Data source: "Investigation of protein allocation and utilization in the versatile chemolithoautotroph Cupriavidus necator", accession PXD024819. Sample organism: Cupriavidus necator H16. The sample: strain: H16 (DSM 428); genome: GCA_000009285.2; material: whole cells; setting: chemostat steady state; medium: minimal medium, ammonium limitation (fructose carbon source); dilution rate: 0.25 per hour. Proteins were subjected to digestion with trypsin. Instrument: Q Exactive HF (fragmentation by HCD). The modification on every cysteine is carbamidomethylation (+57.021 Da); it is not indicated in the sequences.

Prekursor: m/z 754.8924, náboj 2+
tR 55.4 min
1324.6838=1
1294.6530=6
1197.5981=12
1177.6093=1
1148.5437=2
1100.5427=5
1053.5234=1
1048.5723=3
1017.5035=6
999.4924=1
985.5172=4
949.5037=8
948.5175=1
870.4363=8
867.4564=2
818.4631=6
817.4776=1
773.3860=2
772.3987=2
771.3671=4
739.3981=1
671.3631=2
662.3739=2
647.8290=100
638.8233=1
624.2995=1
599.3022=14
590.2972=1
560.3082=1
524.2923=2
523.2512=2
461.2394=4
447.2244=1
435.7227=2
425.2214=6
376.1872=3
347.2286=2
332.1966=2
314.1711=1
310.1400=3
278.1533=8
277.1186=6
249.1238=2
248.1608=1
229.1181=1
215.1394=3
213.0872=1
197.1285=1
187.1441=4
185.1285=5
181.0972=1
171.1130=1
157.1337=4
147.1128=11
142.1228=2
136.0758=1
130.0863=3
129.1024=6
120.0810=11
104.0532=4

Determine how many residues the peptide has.
14 residues long.

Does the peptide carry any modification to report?
None.

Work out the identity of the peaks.
mz,ion
147.1128,y1 +K
278.1533,y2 +M
425.2214,y3 +F
524.2923,y4 +V
671.3631,y5 +F
1100.5427,y10
1197.5981,y11 +P
599.3022,y11(2+)
1294.6530,y12 +P
647.8290,y12(2+)
215.1394,b2 +LT
129.1024,y1-H2O
130.0863,y1-NH3
590.2972,y11-H2O(2+)
638.8233,y12-H2O(2+)
197.1285,b2-H2O
187.1441,a2
213.0872,PD internal
249.1238,TF internal
310.1400,PPD internal
523.2512,PPDGGV internal
104.0532,imm. M
120.0810,imm. F

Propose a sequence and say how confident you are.
1) LTPPDGGVTFVFMK, probability 99%